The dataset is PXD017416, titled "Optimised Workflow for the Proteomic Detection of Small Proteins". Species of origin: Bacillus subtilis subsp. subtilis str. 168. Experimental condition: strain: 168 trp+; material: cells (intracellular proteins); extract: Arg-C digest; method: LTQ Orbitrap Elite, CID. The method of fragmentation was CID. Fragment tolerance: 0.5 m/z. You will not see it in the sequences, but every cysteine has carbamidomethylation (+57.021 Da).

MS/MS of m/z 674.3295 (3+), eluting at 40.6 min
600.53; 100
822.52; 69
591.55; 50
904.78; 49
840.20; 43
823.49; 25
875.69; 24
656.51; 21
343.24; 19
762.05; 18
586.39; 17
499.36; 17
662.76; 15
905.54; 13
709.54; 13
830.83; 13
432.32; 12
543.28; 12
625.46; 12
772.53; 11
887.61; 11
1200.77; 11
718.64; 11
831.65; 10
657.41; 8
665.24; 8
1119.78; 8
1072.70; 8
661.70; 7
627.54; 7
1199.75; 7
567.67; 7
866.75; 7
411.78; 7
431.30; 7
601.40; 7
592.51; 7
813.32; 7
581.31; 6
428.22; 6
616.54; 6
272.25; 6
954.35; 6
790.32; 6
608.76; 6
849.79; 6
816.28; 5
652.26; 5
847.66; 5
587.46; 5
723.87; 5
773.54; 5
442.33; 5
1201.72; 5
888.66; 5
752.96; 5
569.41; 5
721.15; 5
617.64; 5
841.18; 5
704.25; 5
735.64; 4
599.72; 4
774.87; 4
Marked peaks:
272.25,y(2) +PR
343.24,y(3) +A
442.33,y(4) +V
499.36,y(5) +G
586.39,y(6) +S
772.53,y(7) +W
887.61,y(8) +D
1199.75,y(11) +PNT
600.53,y(11)++
721.15,y(14)++ +AGL
581.31,b(5)
652.26,b(6) +A
822.52,b(8) +GL
411.78,b(8)++
625.46,b(12)++
718.64,b(13)++ +W
762.05,b(14)++ +S
840.20,b(16)++ +GV
875.69,b(17)++ +A
569.41,y(6)-NH3
591.55,y(11)-H2O++
752.96,b(14)-H2O++
709.54,b(13)-H2O++ or b(7)
587.46,y(6) isotope
773.54,y(7) isotope
823.49,b(8) isotope
888.66,y(8) isotope
Potential peptides:
1. CHLAVAGLPNTDWSGVAPR	high, 90%
Chemical formula: C88H137N27O26S; Share of listed intensity explained: 61%; Bonds covered: 10 of 18; Species: Bacillus subtilis